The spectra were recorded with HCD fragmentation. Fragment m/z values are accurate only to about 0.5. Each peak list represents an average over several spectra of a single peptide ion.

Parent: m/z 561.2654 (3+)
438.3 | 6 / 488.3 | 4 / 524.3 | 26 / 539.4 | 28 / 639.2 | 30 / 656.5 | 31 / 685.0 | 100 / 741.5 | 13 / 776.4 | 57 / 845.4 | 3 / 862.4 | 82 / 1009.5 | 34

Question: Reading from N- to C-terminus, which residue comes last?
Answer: R (arginine).

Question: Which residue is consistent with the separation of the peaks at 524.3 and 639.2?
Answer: The interval measures 114.9 and matches aspartate (D), residue mass 115.0.

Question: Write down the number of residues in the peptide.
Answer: A total of 15 residues.

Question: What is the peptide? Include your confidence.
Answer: EAIGYADSVHDYVSR (confident, 99%)

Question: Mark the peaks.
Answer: 524.3 = y4; 639.2 = y5; 776.4 = y6; 539.4 = y9 2+; 656.5 = y11 2+; 685.0 = y12 2+; 741.5 = y13 2+

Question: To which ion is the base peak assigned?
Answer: At m/z 685.0: y12 2+, corresponding to the last 12 residues (GYADSVHDYVSR), charge 2+.